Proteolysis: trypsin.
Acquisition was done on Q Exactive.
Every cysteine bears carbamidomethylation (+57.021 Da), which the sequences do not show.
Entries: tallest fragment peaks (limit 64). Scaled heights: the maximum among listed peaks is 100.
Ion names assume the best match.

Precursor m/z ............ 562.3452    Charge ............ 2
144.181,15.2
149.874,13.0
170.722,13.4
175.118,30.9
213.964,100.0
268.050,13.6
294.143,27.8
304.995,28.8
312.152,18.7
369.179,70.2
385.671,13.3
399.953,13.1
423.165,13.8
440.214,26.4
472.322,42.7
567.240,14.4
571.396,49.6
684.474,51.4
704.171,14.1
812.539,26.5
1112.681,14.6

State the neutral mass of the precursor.
From (m/z − 1.00728) × 2 we get 1122.676 Da.

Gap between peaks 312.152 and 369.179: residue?
The spacing comes out at 57.027. That corresponds to glycine (G), residue mass 57.021.

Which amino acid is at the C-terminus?
Arginine, i.e. R.

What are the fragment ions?
y1 +R at 175.12, y4 +AII at 472.32, y5 +V at 571.40, y6 +L at 684.47, y8 +GA at 812.54, b3 +(-17.03)-QTV at 312.15, b4 +G at 369.18, b5 +A at 440.21, b3-H2O at 294.14

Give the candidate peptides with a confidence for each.
1. (-17.03)-QTVGALVAIIR | 99%